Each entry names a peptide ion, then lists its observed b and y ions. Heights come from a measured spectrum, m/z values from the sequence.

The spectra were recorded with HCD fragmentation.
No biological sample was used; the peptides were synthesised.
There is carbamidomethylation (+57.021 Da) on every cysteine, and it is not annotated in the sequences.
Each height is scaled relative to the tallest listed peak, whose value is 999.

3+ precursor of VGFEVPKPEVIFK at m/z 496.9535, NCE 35
m/z 957.577 I 999 y8
m/z 147.113 I 868 y1
m/z 695.392 I 794 y12++
m/z 732.429 I 770 y6
m/z 294.181 I 525 y2
m/z 479.292 I 507 y8++
m/z 157.097 I 304 b2
m/z 528.826 I 294 y9++
m/z 433.208 I 225 b4
m/z 860.524 I 139 y7
m/z 407.265 I 124 y3
m/z 593.348 I 111 y10++
m/z 204.136 I 103 y3++
m/z 506.334 I 102 y4
m/z 366.718 I 99 y6++

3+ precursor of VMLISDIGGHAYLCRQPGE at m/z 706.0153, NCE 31
m/z 830.381 I 999 y15++
m/z 231.116 I 887 b2
m/z 943.465 I 755 y17++
m/z 886.923 I 647 y16++
m/z 344.200 I 375 b3
m/z 729.351 I 295 y13++
m/z 302.135 I 217 y3
m/z 1022.472 I 210 y8
m/z 1093.510 I 201 y9
m/z 859.409 I 183 y7
m/z 672.809 I 173 y12++
m/z 746.325 I 152 y6
m/z 786.865 I 139 y14++
m/z 1344.611 I 130 y12
m/z 615.788 I 125 y10++
m/z 1008.985 I 104 y18++
m/z 586.294 I 79 y5
m/z 644.299 I 50 y11++
m/z 1287.590 I 46 y11
m/z 1230.568 I 44 y10
m/z 430.193 I 14 y4
m/z 457.284 I 13 b4
m/z 148.060 I 9 y1

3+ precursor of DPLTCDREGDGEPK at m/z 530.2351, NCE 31
m/z 632.267 I 999 y11++
m/z 688.809 I 548 y12++
m/z 244.166 I 504 y2
m/z 581.743 I 301 y10++
m/z 213.087 I 180 b2
m/z 430.230 I 126 y4
m/z 326.171 I 84 b3
m/z 501.728 I 82 y9++
m/z 147.113 I 54 y1
m/z 444.215 I 40 y8++
m/z 737.336 I 30 y13++
m/z 427.219 I 26 b4
m/z 602.278 I 19 y6
m/z 673.270 I 9 b12++
m/z 587.249 I 8 b5
m/z 522.724 I 8 b9++
m/z 545.257 I 7 y5
m/z 608.749 I 7 b11++

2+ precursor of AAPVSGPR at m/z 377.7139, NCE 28
m/z 306.677 I 999 y6++
m/z 416.225 I 611 y4
m/z 612.346 I 270 y6
m/z 515.294 I 218 y5
m/z 143.081 I 64 b2
m/z 175.119 I 60 y1
m/z 329.193 I 51 y3
m/z 272.172 I 14 y2
m/z 240.134 I 10 b3

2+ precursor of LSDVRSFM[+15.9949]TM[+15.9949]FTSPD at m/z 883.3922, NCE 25
m/z 231.098 I 999 y2
m/z 318.130 I 280 y3
m/z 1535.687 I 257 b13
m/z 1448.655 I 127 b12
m/z 768.347 I 92 b13++
m/z 724.831 I 89 b12++
m/z 1200.539 I 85 b10
m/z 1347.607 I 84 b11
m/z 600.773 I 77 b10++
m/z 952.456 I 60 b8
m/z 674.307 I 48 b11++
m/z 816.873 I 37 b14++
m/z 566.246 I 36 y5
m/z 805.420 I 29 b7
m/z 419.177 I 26 y4
m/z 571.320 I 25 b5
m/z 316.150 I 20 b3

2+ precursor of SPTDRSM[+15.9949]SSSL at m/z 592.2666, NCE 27
m/z 219.134 I 999 y2
m/z 965.399 I 778 b9
m/z 548.751 I 654 y10++
m/z 999.441 I 521 y9
m/z 526.719 I 460 b10++
m/z 878.367 I 436 b8
m/z 791.335 I 433 b7
m/z 483.203 I 364 b9++
m/z 1052.431 I 363 b10
m/z 185.092 I 312 b2
m/z 132.102 I 296 y1
m/z 439.687 I 264 b8++
m/z 898.393 I 216 y8
m/z 396.171 I 166 b7++
m/z 557.268 I 143 b5
m/z 306.166 I 140 y3
m/z 783.367 I 100 y7
m/z 393.198 I 99 y4
m/z 644.300 I 85 b6
m/z 540.233 I 65 y5
m/z 286.140 I 56 b3
m/z 401.167 I 54 b4
m/z 627.265 I 44 y6
m/z 1096.494 I 34 y10

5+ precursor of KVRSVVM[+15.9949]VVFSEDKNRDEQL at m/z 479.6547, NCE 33
m/z 408.742 I 999 b7++
m/z 458.276 I 733 b8++
m/z 690.823 I 515 y11++
m/z 335.224 I 498 b6++
m/z 617.289 I 205 y10++
m/z 132.102 I 136 y1
m/z 272.830 I 93 b7+++
m/z 816.476 I 80 b7
m/z 669.441 I 75 b6
m/z 507.810 I 63 b9++
m/z 774.374 I 62 y6
m/z 509.252 I 48 y8++
m/z 573.773 I 43 y9++
m/z 570.372 I 39 b5
m/z 740.357 I 36 y12++
m/z 902.469 I 35 y7
m/z 1017.496 I 35 y8
m/z 451.738 I 34 y7++
m/z 285.690 I 31 b5++
m/z 660.331 I 30 y5
m/z 260.160 I 25 y2
m/z 1146.539 I 18 y9
m/z 689.382 I 13 b12++
m/z 915.544 I 12 b8
m/z 581.344 I 12 b10++
m/z 384.272 I 12 b3
m/z 1233.571 I 11 y10
m/z 712.369 I 9 b18+++